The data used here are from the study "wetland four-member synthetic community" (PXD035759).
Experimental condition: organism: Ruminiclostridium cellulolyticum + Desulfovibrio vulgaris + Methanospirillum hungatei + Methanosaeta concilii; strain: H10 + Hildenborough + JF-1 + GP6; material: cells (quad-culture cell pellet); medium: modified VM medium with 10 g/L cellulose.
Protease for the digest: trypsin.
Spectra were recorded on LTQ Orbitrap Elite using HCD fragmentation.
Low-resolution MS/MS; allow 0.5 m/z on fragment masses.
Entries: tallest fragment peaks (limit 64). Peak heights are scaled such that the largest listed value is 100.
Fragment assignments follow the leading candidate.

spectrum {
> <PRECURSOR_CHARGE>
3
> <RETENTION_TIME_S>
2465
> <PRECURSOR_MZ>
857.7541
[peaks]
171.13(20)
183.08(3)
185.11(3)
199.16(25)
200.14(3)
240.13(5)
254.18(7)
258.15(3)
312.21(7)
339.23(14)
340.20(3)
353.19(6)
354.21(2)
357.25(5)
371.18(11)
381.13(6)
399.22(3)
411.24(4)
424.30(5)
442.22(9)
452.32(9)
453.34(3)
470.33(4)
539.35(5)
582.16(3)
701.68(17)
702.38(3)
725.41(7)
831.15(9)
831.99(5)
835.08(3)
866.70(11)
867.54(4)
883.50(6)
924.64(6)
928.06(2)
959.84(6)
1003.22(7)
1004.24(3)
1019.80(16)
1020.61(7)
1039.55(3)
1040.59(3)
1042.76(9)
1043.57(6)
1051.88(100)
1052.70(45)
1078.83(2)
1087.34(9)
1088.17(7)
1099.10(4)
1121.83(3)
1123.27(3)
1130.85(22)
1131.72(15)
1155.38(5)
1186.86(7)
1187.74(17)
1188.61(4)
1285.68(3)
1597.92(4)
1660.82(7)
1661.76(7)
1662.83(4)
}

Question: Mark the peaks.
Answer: y3 at 411.24 | y4 at 539.35 | y9 at 1039.55 | y11 at 1285.68 | y14 at 1660.82 | y14++ at 831.15 | y15++ at 866.70 | y18++ at 1003.22 | y19++ at 1051.88 | y19+++ at 701.68 | y20++ at 1087.34 | y21++ at 1130.85 | b2 at 199.16 | b3 at 312.21 | b4 at 399.22 | b5 at 470.33 | b8 at 725.41 | y19-H2O++ at 1042.76 | b5-H2O at 452.32 | a2 at 171.13 | a4 at 371.18 | y7++ or a5 at 442.22 | b5-H2O iso1 at 453.34 | y14 iso1 at 1661.76

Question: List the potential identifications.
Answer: VVISAPSADAPMFVM(ox)GVNDDKYTK [0.90]; or VVISAPSADAPM(ox)FVMGVNDDKYTK [0.05]